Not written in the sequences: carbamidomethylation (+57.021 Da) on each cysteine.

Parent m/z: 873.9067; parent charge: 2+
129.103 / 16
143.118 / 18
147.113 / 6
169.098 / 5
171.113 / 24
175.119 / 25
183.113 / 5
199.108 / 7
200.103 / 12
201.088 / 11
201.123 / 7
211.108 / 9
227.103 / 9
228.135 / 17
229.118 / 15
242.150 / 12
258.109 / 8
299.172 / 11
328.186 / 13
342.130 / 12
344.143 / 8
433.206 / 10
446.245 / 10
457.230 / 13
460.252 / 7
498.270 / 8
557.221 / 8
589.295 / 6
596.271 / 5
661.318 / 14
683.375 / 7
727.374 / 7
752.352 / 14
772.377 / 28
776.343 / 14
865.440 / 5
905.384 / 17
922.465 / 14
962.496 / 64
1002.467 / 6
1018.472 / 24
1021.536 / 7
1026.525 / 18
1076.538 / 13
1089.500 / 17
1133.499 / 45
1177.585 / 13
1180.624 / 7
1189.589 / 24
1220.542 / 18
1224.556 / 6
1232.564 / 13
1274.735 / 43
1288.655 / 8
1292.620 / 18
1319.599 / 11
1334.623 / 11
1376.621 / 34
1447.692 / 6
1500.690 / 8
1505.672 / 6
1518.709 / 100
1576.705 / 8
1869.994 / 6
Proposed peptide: AVAEGSVDLEDLDEER, almost certain
Modified residues: none
Formula: C71H115N19O32
Calculated mass: 1745.7956 Da
Precursor mass error: +1.9 ppm
Share of listed intensity explained: 32%
Source protein: Aminoglycoside 3'-phosphotransferase (neo1, A0ABY3YWH0)
Neutral mass: 1745.799 Da
Ion assignments:
175.12: y1
433.21: y3
661.32: y5
776.34: y6
905.38: y7
1018.47: y8
1133.50: y9
1232.56: y10
1319.60: y11
1376.62: y12
1505.67: y13
1576.71: y14
171.11: b2
242.15: b3
143.12: a2
258.11: int. AEG
328.19: int. VDL
457.23: int. VDLE

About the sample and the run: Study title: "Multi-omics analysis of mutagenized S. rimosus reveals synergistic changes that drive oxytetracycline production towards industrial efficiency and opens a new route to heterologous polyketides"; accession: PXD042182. organism=Streptomyces rimosus subsp. rimosus. Recorded for this sample: material: cells. Protease used: trypsin. The mass spectrometer used for acquisition was Q Exactive HF. Processing: isotope clusters collapsed and converted to charge 1; other peaks left as measured.